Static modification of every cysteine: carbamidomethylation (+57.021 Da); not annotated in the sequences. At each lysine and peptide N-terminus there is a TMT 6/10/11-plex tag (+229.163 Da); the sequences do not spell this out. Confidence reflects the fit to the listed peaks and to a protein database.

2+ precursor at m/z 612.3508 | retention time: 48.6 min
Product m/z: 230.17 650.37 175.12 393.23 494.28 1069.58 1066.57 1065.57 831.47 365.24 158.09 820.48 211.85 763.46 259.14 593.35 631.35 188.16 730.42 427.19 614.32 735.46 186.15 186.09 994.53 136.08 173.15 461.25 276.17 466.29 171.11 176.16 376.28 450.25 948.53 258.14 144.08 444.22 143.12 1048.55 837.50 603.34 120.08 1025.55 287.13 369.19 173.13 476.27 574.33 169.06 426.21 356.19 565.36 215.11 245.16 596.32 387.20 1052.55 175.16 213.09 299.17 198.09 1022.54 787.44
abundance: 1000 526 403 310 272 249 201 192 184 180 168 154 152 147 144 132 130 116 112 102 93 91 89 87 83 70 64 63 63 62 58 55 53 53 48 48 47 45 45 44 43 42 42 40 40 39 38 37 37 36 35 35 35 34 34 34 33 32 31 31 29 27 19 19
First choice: YTVGLGQTR (99%)
Modifications: only the fixed ones | Elemental formula: C51[13C]4H91N14[15N]O16 | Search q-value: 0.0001 | From protein: Hydroxymethylglutaryl-CoA synthase, mitochondrial (Hmgcs2, P54869) | Protein positions: 84-92 | Organism: Mus musculus | Order not fixed by the main ion series: none
Annotation:
| m/z | ion |
|---|---|
| 230.17 | cleaved tag |
| 650.37 | b_4 |
| 175.12 | y_1 |
| 393.23 | b_1 |
| 494.28 | b_2 |
| 831.47 | y_8 |
| 365.24 | a_1 |
| 158.09 | y_1-NH3 |
| 820.48 | b_6 |
| 763.46 | b_5 |
| 259.14 | y_2-NH3 |
| 593.35 | b_3 |
| 631.35 | y_6 |
| 730.42 | y_7 |
| 614.32 | y_6-NH3 |
| 735.46 | a_5 |
| 186.09 | internal-GQ |
| 136.08 | imm(Y) |
| 461.25 | y_4 |
| 276.17 | y_2 |
| 466.29 | a_2 |
| 171.11 | internal-GL |
| 948.53 | b_7 |
| 258.14 | internal-TVG |
| 444.22 | y_4-NH3 |
| 143.12 | internal-GL-CO |
| 603.34 | prec-H2O(2+) |
| 287.13 | internal-GQT |
| 476.27 | b_2-H2O |
| 574.33 | y_5 |
| 356.19 | internal-GLGQ |
| 565.36 | a_3 |
| 387.20 | y_3-NH3 |
| 299.17 | internal-LGQ |

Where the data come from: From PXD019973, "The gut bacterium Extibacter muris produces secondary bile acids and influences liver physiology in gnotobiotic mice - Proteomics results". The sample was obtained from Mus musculus. Experimental condition: material: liver. Proteins were digested with trypsin. Spectra from Q Exactive HF.